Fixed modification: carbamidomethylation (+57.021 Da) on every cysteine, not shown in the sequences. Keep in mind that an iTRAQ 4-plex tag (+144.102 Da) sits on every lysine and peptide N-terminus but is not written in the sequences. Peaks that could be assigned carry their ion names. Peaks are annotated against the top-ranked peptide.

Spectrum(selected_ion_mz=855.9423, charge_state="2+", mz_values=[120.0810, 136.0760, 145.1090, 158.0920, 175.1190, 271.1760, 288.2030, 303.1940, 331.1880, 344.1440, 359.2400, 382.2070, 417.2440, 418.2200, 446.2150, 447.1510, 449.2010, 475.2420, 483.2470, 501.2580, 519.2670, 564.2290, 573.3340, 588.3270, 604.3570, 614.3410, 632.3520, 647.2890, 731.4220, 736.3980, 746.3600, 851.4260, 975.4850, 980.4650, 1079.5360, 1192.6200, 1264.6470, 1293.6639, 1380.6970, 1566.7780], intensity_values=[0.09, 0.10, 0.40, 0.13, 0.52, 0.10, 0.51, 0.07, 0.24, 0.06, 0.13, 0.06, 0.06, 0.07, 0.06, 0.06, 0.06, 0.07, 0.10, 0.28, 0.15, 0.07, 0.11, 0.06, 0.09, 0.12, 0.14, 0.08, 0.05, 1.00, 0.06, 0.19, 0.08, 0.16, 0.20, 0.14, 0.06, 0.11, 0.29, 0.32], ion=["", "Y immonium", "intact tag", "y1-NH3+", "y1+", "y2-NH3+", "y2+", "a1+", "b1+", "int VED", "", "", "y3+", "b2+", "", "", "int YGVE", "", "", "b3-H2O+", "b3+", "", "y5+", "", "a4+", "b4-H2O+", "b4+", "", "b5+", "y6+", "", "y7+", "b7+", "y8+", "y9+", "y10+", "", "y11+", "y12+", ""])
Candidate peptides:
1. WSTLVEDYGVELR (secure, 99%)
Mods: only the fixed ones; Theoretical neutral mass: 1709.8746 Da; Bonds covered: 11 of 12

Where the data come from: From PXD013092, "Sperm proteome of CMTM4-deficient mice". This sample is of Mus musculus origin. Proteolysis: trypsin. Data were collected on Q Exactive.